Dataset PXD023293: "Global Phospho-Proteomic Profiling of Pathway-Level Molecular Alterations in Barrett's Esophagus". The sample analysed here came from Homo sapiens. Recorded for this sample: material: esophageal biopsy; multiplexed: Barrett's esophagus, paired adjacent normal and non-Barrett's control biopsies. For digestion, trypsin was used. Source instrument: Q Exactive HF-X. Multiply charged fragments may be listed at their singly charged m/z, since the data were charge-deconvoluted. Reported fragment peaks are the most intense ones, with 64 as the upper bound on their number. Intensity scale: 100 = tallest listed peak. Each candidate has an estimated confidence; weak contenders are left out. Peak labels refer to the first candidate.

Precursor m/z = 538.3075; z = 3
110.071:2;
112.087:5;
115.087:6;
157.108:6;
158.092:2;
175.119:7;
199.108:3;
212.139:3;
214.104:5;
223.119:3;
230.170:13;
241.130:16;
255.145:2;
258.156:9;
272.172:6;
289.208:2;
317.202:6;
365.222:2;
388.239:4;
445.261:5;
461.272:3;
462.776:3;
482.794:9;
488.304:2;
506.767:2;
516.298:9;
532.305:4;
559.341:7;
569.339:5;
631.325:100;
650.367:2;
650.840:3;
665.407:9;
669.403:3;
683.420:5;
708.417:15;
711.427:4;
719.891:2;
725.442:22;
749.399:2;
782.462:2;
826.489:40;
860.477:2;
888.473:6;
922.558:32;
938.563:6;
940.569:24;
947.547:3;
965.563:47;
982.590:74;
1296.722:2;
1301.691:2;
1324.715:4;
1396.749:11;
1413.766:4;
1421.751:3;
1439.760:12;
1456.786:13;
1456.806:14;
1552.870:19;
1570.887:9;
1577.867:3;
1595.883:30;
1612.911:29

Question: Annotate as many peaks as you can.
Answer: 175.12: y1, 272.17: y2, 725.44: y6, 982.59: y8, 1296.72: y12, 317.20: b1, 388.24: b2, 445.26: b3, 516.30: b4, 631.33: b5, 888.47: b7, 157.11: y1-18, 158.09: y1-17, 255.15: y2-17, 708.42: y6-17, 965.56: y8-17, 482.79: y8-18^2+, 1324.72: b11-17, 289.21: a1, 488.30: a4, 860.48: a7, 532.31: precursor-18^3+, 1612.91: precursor, 199.11: internal-PT, 258.16: internal-TR, 112.09: immonium R-17, 230.17: whole tag

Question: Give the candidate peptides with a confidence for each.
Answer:
1) [+229.1629]-SAGADTRPTVRPR	0.99